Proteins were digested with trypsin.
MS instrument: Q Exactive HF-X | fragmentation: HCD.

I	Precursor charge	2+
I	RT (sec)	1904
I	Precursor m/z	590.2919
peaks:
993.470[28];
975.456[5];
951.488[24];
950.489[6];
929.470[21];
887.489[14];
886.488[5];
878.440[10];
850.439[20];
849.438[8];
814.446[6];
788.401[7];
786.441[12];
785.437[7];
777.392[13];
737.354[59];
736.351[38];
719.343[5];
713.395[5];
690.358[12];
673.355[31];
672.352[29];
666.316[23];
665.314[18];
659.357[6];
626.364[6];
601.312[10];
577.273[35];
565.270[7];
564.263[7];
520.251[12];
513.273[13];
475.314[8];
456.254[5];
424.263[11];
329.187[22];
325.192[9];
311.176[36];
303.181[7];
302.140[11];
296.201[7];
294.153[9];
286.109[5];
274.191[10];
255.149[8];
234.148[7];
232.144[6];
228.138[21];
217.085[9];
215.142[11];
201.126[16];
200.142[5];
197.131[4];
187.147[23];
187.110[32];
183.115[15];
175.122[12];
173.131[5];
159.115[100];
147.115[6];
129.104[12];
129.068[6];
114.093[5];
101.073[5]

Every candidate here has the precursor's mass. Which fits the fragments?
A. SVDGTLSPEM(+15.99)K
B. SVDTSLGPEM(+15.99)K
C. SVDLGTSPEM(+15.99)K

B, which is SVDTSLGPEM(+15.99)K.

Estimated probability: 0.99
What each peak is:
| m/z | ion |
|---|---|
| 147.115 | y1 +K |
| 294.153 | y2 +M(+15.99) |
| 520.251 | y4 +PE |
| 577.273 | y5 +G |
| 690.358 | y6 +L |
| 777.392 | y7 +S |
| 878.440 | y8 +T |
| 993.470 | y9 +D |
| 187.110 | b2 +SV |
| 302.140 | b3 +D |
| 129.104 | y1-18 |
| 456.254 | y4-64 |
| 513.273 | y5-64 |
| 626.364 | y6-64 |
| 672.352 | y6-18 |
| 713.395 | y7-64 |
| 814.446 | y8-64 |
| 929.470 | y9-64 |
| 975.456 | y9-18 |
| 159.115 | a2 |